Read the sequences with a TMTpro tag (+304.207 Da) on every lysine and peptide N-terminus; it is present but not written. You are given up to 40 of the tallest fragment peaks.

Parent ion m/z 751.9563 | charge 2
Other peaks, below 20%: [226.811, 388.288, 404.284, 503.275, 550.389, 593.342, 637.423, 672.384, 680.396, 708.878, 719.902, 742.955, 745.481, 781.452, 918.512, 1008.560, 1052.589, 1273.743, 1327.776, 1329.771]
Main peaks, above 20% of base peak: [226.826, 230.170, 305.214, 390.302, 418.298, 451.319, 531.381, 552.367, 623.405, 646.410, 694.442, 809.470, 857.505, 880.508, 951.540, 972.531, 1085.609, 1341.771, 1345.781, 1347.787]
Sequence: LLDYAATK, near certain, 99%
Chemical formula: C57[13C]14H117N11[15N]4O19
Mass error: -1.4 ppm
Backbone bonds with an ion: 7 of 7
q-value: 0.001
Precursor neutral mass: 1501.898 Da
Stretches of unproven order: none
Matched peaks: 646.410 [b(3)], 418.298 [b(1)], 451.319 [y(1)], 857.505 [y(5)], 623.405 [y(3)], 880.508 [b(5)], 552.367 [y(2)], 951.540 [b(6)], 809.470 [b(4)], 305.214 [cleaved tag], 390.302 [a(1)], 531.381 [b(2)], 694.442 [y(4)], 1085.609 [y(7)], 972.531 [y(6)], 1052.589 [b(7)], 742.955 [precursor-H2O++]

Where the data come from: Digestion protease: trypsin. Instrument = Orbitrap Fusion Lumos.